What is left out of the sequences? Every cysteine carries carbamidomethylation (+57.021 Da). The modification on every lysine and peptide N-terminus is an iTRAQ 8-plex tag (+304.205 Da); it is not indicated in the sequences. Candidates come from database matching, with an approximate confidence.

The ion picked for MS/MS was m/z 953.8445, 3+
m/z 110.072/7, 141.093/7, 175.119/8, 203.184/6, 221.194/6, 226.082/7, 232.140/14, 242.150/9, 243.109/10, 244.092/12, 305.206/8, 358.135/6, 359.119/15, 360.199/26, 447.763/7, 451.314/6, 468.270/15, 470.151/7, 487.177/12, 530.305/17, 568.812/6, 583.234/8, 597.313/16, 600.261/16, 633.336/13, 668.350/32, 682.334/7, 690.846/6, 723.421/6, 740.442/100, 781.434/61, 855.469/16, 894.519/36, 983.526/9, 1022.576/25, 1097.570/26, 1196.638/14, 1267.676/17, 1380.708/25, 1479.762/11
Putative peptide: YEAILQNEDVIAVNQDPLGIQGR
Reliability: very strong, 99%
Modifications: only the fixed ones
Mass error: +1.3 ppm
Explained intensity: 77%
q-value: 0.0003
From protein: Alpha-galactosidase (C7M84_008819, A0A3R7M4M2)
Taxon: Penaeus vannamei
Stretches of unproven order: Y1-E2, N7-V10, P17-L18, G19-I20
Matched peaks:
175.119 y1
226.082 internal NE-H2O
232.140 y2
242.150 internal LQ
243.109 internal QN
244.092 internal NE
358.135 internal NQD
359.119 internal NED
360.199 y3
487.177 internal QNED
530.305 y5
597.313 b2
668.350 b3
723.421 y7-NH3
740.442 y7
781.434 b4
855.469 y8
894.519 b5
983.526 y9
1022.576 b6
1097.570 y10
1196.638 y11
1267.676 y12
1479.762 b10

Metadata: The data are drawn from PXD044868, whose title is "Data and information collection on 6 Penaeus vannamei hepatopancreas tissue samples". The analysed material came from Penaeus vannamei. Conditions of this sample: material: hepatopancreas; treatment: white spot syndrome virus infection; time: 12 h post infection. Digest: trypsin. For these measurements the instrument was Q Exactive HF.